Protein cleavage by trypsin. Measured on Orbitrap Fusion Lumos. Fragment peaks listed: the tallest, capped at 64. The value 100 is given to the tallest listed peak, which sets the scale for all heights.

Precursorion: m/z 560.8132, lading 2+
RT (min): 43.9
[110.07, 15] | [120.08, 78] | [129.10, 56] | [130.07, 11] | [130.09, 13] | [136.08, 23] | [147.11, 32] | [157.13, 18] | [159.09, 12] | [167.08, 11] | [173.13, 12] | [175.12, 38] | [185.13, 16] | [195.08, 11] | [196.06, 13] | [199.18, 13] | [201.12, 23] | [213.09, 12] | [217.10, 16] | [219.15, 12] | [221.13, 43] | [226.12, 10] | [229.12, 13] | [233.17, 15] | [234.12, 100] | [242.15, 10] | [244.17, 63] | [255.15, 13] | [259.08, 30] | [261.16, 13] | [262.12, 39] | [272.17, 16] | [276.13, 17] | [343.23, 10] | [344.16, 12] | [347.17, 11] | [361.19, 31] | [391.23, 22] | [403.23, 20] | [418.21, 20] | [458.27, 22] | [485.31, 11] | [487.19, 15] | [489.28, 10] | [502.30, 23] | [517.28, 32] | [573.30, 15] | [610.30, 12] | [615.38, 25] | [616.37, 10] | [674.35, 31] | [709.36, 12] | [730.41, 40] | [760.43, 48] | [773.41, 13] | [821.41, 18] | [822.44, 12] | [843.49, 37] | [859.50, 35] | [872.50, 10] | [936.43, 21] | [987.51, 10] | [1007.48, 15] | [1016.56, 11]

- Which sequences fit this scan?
  NFVFQAAVPK - 0.99

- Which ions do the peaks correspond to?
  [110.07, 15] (n/a) | [120.08, 78] (Imm-F) | [129.10, 56] (y1-H2O+) | [130.07, 11] (n/a) | [130.09, 13] (y1-NH3+) | [136.08, 23] (n/a) | [147.11, 32] (y1+) | [157.13, 18] (n/a) | [159.09, 12] (n/a) | [167.08, 11] (n/a) | [173.13, 12] (n/a) | [175.12, 38] (n/a) | [185.13, 16] (n/a) | [195.08, 11] (n/a) | [196.06, 13] (n/a) | [199.18, 13] (n/a) | [201.12, 23] (n/a) | [213.09, 12] (n/a) | [217.10, 16] (n/a) | [219.15, 12] (n/a) | [221.13, 43] (n/a) | [226.12, 10] (n/a) | [229.12, 13] (n/a) | [233.17, 15] (n/a) | [234.12, 100] (a2+) | [242.15, 10] (int(AAV)) | [244.17, 63] (y2+) | [255.15, 13] (n/a) | [259.08, 30] (n/a) | [261.16, 13] (n/a) | [262.12, 39] (b2+) | [272.17, 16] (n/a) | [276.13, 17] (n/a) | [343.23, 10] (y3+) | [344.16, 12] (b3-NH3+) | [347.17, 11] (int(FQA)) | [361.19, 31] (b3+) | [391.23, 22] (n/a) | [403.23, 20] (n/a) | [418.21, 20] (int(FQAA)) | [458.27, 22] (n/a) | [485.31, 11] (y5+) | [487.19, 15] (n/a) | [489.28, 10] (n/a) | [502.30, 23] (n/a) | [517.28, 32] (n/a) | [573.30, 15] (n/a) | [610.30, 12] (n/a) | [615.38, 25] (n/a) | [616.37, 10] (n/a) | [674.35, 31] (n/a) | [709.36, 12] (n/a) | [730.41, 40] (n/a) | [760.43, 48] (y7+) | [773.41, 13] (n/a) | [821.41, 18] (n/a) | [822.44, 12] (n/a) | [843.49, 37] (n/a) | [859.50, 35] (y8+) | [872.50, 10] (n/a) | [936.43, 21] (n/a) | [987.51, 10] (n/a) | [1007.48, 15] (n/a) | [1016.56, 11] (n/a)

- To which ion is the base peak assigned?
  The signal at m/z 234.12 is annotated a2+: the first 2 residues (NF), charge 1+, minus CO.

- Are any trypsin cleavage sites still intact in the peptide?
  No missed sites.

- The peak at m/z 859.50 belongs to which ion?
  m/z 859.50 is due to y8+, that is, the last 8 residues (VFQAAVPK), charge 1+.